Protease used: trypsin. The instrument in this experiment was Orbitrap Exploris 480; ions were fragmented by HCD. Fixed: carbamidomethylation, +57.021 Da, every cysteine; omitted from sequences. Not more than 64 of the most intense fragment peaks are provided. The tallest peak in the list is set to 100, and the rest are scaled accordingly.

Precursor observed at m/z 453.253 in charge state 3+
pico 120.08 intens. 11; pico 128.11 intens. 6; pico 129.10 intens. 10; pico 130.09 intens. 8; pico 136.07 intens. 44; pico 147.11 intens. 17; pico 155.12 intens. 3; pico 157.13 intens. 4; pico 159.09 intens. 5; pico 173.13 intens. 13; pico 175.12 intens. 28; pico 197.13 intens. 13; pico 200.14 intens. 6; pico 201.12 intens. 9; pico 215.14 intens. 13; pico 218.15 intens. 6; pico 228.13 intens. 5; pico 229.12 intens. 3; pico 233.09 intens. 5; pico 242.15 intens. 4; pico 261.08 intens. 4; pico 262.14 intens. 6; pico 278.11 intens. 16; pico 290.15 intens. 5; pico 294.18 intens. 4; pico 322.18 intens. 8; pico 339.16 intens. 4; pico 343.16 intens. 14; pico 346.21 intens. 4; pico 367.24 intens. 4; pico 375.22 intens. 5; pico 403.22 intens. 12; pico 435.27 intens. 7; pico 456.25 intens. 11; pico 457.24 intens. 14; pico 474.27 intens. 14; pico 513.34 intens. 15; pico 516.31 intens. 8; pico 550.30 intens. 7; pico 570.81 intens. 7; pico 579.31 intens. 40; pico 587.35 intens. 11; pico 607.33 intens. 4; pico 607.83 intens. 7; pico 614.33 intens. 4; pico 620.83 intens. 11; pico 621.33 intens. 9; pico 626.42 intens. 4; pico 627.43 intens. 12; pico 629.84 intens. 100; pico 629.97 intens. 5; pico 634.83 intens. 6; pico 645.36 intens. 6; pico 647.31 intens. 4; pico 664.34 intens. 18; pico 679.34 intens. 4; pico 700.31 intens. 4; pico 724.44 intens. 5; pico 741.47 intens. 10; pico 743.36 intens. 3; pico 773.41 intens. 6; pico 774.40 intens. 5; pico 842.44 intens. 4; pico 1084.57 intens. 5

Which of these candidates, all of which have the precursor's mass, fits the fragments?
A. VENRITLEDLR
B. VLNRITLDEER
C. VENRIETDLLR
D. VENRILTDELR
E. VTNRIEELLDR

The answer is E, VTNRIEELLDR.

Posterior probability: 99%
Interpreted peaks:
m/z 629.84: y10^2+
m/z 579.31: y9^2+
m/z 175.12: y1
m/z 173.13: a2
m/z 403.22: y3
m/z 620.83: y10-H2O^2+
m/z 201.12: b2
m/z 621.33: y10-NH3^2+
m/z 516.31: y4
m/z 570.81: y9-NH3^2+
m/z 645.36: y5
m/z 290.15: y2
m/z 774.40: y6
m/z 842.44: b7